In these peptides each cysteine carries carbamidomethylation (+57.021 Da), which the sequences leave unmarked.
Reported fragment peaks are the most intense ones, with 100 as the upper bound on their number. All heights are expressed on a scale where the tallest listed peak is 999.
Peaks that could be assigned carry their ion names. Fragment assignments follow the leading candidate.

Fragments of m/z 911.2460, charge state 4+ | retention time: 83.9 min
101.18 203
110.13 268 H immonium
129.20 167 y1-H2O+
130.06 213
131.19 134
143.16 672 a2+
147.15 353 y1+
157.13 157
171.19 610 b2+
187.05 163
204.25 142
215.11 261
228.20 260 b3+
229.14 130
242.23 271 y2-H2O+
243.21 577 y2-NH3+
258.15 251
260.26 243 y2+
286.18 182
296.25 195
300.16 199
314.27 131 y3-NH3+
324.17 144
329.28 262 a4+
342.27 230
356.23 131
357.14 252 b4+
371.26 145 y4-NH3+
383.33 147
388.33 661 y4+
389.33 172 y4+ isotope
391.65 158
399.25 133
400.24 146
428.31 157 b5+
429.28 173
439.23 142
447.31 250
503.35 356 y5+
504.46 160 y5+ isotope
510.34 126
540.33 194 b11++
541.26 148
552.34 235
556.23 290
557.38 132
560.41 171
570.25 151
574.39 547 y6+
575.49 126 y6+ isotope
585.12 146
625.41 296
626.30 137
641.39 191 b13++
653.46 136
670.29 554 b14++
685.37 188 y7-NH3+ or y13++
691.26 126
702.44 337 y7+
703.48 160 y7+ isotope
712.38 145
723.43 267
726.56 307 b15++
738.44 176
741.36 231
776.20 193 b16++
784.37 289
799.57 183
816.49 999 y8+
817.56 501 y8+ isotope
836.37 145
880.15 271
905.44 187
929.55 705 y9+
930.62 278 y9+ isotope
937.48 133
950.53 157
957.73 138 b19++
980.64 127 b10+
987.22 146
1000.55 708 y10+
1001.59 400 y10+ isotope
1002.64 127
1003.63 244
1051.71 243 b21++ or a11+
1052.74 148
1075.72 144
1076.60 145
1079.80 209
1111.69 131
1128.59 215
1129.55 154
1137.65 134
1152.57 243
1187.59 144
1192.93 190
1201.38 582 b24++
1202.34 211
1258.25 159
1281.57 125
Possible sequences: {"VAGEALSRPVVSDGIVLIHTSNGQLQALNQADGAIK": 0.99}
Modifications: none
Chemical formula: C157H265N47O52
Calculated monoisotopic mass: 3640.9537 Da
Error: +0.3 ppm
Bonds covered: 21 of 35

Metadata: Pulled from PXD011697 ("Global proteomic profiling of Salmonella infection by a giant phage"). The sample is from Salmonella phage SPN3US. Cleavage enzyme: trypsin. Run on Orbitrap Fusion Lumos. Fragment tolerance: 0.5 m/z.